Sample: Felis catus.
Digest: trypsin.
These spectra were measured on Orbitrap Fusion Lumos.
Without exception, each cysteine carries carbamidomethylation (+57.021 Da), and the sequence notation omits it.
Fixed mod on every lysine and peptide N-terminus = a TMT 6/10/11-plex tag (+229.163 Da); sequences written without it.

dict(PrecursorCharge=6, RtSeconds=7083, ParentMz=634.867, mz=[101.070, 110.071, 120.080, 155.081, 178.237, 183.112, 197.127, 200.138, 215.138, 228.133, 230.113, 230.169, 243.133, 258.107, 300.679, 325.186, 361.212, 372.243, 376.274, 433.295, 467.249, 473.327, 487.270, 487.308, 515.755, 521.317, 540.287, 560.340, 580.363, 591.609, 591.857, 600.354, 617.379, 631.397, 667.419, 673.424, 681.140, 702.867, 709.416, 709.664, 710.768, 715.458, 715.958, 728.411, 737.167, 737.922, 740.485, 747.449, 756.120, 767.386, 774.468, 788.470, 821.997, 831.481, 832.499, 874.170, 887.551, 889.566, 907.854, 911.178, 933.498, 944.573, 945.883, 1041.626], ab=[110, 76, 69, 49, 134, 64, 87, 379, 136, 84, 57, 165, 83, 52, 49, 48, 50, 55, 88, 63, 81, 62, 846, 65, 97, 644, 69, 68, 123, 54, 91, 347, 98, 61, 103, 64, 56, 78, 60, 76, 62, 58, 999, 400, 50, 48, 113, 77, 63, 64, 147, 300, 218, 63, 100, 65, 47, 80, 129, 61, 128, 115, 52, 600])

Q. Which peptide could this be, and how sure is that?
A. AADLQLEITQEPHEKPDPSKPLVFGK, 99%

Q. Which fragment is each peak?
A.
y1+ 376.274
y2+ 433.295
y3+ 580.363
y6+ 889.566
y9++ 715.958
y11++ 821.997
y12+++ 667.419
y14+++ 756.120
y15+++ 788.470
y16+++ 831.481
y17+++ 874.170
y18+++ 907.854
b2+ 372.243
b3+ 487.270
b4+ 600.354
b5+ 728.411
internal IT-H2O 197.127
internal IT 215.138
internal TQ 230.113
internal LE 243.133
internal QE 258.107
internal EK 487.308
internal PHEKPD 933.498
imm(Q) 101.070
imm(H) 110.071
imm(F) 120.080
tag ion 230.169

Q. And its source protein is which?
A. Branched-chain-amino-acid aminotransferase (BCAT2, A0ABI8AA92), residues 53 to 78.